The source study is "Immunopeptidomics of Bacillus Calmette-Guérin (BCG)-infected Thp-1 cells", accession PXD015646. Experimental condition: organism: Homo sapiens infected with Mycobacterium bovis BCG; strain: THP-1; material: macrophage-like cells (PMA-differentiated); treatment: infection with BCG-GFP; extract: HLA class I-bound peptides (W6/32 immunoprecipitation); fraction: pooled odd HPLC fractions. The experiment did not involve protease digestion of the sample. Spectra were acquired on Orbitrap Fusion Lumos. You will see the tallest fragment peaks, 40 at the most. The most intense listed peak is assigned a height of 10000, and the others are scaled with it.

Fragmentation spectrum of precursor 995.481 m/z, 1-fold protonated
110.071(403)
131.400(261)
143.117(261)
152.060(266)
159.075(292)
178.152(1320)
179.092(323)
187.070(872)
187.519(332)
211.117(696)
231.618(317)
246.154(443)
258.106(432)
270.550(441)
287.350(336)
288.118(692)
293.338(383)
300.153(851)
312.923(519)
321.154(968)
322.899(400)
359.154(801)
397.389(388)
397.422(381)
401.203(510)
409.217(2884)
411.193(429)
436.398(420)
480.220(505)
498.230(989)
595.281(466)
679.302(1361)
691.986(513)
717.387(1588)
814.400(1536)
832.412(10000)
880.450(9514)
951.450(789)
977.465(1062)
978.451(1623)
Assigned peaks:
m/z 409.217: y3
m/z 595.281: y5
m/z 880.450: y8
m/z 187.070: b2
m/z 300.153: b3
m/z 401.203: b4
m/z 814.400: b8
m/z 679.302: y6-NH3
m/z 159.075: a2
m/z 977.465: prec-H2O
m/z 978.451: prec-NH3
m/z 258.106: int. GEA
m/z 288.118: int. TGE
m/z 359.154: int. TGEA
Putative peptide: DAITGEARY
Confidence: high
PTMs: none
Chemical formula: C42H66N12O16
Matched intensity: 49%
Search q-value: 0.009
Observed mass: 994.474 Da
Order taken from the database: G5-E6, A7-R8